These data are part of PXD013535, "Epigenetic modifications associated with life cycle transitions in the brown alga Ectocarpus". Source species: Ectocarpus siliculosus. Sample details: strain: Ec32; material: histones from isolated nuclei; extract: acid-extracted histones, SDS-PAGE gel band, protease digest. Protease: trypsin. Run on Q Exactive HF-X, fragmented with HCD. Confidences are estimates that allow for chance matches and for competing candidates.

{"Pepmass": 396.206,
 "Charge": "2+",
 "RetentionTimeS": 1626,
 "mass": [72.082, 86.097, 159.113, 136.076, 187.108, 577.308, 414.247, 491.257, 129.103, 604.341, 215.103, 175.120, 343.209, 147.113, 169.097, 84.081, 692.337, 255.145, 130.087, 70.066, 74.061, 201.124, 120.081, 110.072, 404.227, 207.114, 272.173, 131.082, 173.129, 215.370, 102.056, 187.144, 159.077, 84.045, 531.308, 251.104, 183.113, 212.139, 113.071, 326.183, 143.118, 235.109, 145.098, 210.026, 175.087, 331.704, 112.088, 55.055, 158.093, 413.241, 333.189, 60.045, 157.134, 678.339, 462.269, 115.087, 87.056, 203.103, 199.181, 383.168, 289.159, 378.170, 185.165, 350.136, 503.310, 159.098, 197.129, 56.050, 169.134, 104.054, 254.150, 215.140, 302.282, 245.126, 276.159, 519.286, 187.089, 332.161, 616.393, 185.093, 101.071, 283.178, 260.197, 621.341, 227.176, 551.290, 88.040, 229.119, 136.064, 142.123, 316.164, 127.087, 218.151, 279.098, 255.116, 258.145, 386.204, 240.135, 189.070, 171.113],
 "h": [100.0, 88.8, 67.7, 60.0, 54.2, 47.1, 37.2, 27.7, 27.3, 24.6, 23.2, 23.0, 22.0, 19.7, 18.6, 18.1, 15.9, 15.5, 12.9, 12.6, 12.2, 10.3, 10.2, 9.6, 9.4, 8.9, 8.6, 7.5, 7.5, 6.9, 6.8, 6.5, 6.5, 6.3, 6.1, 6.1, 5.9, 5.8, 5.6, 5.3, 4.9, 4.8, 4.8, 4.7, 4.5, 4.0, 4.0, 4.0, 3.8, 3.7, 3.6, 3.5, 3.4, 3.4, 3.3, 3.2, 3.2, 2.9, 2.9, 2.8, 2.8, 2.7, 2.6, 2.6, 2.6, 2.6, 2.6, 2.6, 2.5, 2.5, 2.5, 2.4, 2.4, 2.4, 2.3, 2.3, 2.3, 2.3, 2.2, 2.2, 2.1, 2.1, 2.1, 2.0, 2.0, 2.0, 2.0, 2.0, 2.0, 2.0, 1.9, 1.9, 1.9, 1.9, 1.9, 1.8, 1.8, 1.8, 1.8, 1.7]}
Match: VDYAAPR
Probability correct: 0.99
Close rivals: none
Chemical formula: C35H54N10O11
Calculated monoisotopic mass: 790.3974 Da
Intensity explained: 47%
Protein: Protein for assembly of pre-ribosomal particles containing 18S rRNA (Esi_0145_0036, D8LF99)
Residues: 448-454
Observed mass: 790.397 Da
Peak annotations: 70.066 imm. P, 72.082 imm. V, 88.040 imm. D, 112.088 imm. R-17, 136.076 imm. Y, 158.093 y1-17, 169.097 internal AP, 175.120 y1, 187.108 a2, 207.114 internal YA-28, 215.103 b2, 235.109 internal YA, 240.135 internal AAP, 251.104 internal DY-28, 255.145 y2-17, 272.173 y2, 279.098 internal DY, 289.159 y5(2+), 326.183 y3-17, 343.209 y3, 350.136 internal DYA, 378.170 b3, 414.247 y4, 577.308 y5, 692.337 y6